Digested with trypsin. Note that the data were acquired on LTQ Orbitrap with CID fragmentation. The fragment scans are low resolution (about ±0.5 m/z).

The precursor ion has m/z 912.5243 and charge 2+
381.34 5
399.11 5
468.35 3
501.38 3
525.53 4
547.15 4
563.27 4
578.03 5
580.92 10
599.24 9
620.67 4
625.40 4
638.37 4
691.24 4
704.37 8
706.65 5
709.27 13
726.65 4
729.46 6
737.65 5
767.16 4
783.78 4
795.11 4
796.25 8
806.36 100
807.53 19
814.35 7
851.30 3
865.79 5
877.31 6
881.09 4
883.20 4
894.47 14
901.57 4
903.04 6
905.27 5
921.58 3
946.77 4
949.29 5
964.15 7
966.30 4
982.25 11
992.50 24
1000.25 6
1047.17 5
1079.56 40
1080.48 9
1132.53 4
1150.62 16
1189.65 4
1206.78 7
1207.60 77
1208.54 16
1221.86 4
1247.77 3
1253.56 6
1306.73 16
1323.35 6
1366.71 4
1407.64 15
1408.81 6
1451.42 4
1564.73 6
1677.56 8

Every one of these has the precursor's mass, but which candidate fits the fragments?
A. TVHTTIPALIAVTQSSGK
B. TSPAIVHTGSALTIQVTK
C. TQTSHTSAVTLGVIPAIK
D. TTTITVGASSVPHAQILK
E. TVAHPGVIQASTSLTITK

TTTITVGASSVPHAQILK, labeled D. For the b and y ions, the match counts are 4 for A, 3 for B, 4 for C, 16 for D and 6 for E.

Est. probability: 99%
Peak assignments: 806.36 = y7; 1207.60 = y12; 1079.56 = y10; 992.50 = y9; 807.53 = y7 iso1; 1306.73 = y13; 1150.62 = y11; 1208.54 = y12 iso1; 1407.64 = y14; 709.27 = y6; 1080.48 = y10 iso1; 599.24 = b6-18; 704.37 = y14^2; 814.35 = b9-18; 1408.81 = y14 iso1; 1564.73 = b16; 905.27 = y8; 399.11 = b4-18; 1189.65 = y12-18; 691.24 = y6-18; 1132.53 = y11-18; 501.38 = y4